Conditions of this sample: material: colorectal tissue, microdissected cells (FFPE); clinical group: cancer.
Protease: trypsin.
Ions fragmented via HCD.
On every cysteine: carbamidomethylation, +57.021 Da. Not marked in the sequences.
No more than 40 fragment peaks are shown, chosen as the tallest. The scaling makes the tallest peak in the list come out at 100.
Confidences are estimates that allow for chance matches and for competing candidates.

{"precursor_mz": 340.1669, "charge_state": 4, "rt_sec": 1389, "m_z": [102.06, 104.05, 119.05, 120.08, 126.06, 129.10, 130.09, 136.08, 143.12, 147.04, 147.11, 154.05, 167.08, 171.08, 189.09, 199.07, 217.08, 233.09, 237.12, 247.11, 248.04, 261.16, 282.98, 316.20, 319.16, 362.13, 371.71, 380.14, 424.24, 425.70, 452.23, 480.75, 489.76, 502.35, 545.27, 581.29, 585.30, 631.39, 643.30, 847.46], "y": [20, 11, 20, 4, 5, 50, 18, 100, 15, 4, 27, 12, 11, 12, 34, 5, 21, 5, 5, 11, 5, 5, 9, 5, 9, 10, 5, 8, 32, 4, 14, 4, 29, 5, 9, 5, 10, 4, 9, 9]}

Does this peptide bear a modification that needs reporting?
Nope.

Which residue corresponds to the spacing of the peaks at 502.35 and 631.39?
The gap comes to 129.04. The residue that fits is glutamate (E), residue mass 129.04.

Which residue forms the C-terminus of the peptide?
K, that is, lysine.

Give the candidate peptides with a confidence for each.
YSEMSEEKRAK
Confidence: high, 99%

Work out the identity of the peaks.
y1 +K 147.11 | y4 +KRA 502.35 | y5 +E 631.39 | y5^2 316.20 | y7 +SE 847.46 | y7^2 424.24 | y8^2 +M 489.76 | b3 +YSE 380.14 | y1-H2O 129.10 | y1-NH3 130.09 | y6-H2O^2 371.71 | y8-H2O^2 480.75 | y9-H2O^2 545.27 | b2-H2O 233.09 | b3-H2O 362.13 | SE-CO internal 189.09 | SE-H2O internal 199.07 | SE internal 217.08 | imm E 102.06 | imm M 104.05 | imm Y 136.08

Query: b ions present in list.
b3.

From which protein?
U2 snRNP-associated SURP motif-containing protein (U2SURP, O15042), residues 833 to 843.

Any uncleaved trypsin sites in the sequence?
Yes, 2; the enzyme did not cut after K8 and R9.

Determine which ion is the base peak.
It is imm Y at m/z 136.08: the immonium ion of tyrosine.